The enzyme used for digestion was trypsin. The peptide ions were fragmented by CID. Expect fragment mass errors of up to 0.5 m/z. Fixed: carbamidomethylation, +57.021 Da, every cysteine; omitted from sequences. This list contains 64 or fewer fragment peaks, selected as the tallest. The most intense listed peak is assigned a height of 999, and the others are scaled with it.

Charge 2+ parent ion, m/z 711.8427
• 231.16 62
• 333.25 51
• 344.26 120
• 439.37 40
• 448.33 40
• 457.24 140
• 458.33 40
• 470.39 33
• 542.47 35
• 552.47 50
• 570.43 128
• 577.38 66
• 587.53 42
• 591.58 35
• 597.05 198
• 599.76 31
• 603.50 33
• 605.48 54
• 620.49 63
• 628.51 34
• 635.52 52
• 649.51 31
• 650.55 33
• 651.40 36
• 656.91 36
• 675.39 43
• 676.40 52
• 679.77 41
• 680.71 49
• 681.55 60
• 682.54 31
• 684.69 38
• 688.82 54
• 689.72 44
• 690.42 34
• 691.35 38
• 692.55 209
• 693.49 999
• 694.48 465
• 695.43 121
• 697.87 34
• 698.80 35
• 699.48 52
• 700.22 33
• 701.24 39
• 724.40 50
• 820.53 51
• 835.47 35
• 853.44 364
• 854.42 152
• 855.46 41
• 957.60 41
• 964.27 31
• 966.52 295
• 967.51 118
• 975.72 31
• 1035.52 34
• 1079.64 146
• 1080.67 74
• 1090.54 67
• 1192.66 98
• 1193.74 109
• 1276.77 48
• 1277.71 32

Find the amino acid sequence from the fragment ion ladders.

The 2+ precursor ion, m/z 711.8427, has neutral mass 1421.671 Da.

y series from the C-terminal end, starting value H2O + H+ (19.018):
y2 333.25: +314.23 = possibly K/Q + W (order not shown)
y3 448.33: +115.08 = D
y4 577.38: +129.05 = E
y5 724.40: +147.02 = a mass that would fit F, or M(+15.99)
y6 853.44: +129.04 = E
y7 966.52: +113.08 = L/I
y8 1079.64: +113.12 = L/I
y9 1192.66: +113.02 = L/I
Whole peptide (MH+) minus the last y ion: 230.02 = possibly D + D, or E + T, or M + V (order not shown)

b series, read from the N-terminus, beginning at a proton (1.007):
b2 231.16: +230.15 = possibly D + D, or E + T, or M + V (order not shown)
b3 344.26: +113.10 = L/I
b4 457.24: +112.98 = L/I
b5 570.43: +113.19 = L/I
b6 699.48: +129.05 = E
b 1090.54: +391.06 = an unread stretch
b 1276.77: +186.23 = W
From the last b ion up to MH+ less water: 127.90 = K/Q

Putting the steps together: <230.15>LLLE<147.02>EDW(K/Q). This is not a full sequence. Read L as L or I.

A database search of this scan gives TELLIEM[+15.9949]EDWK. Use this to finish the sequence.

230.15 = TE (calculated 230.090)
147.02 = M[+15.9949] (calculated 147.035)
Its calculated mass is 1421.675 Da, and the precursor gives 1421.671.

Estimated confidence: confident
Labelled peaks: 333.25: y2 | 448.33: y3 | 577.38: y4 | 724.40: y5 | 853.44: y6 | 966.52: y7 | 1079.64: y8 | 1192.66: y9 | 597.05: y9²⁺ | 231.16: b2 | 344.26: b3 | 457.24: b4 | 570.43: b5 | 699.48: b6 | 1090.54: b9 | 1276.77: b10 | 835.47: y6-H2O | 439.37: b4-H2O | 552.47: b5-H2O | 681.55: b6-H2O | 957.60: b8-H2O | 542.47: a5 | 458.33: b4 13C | 682.54: b6-H2O 13C | 854.42: y6 13C | 967.51: y7 13C | 1080.67: y8 13C | 1277.71: b10 13C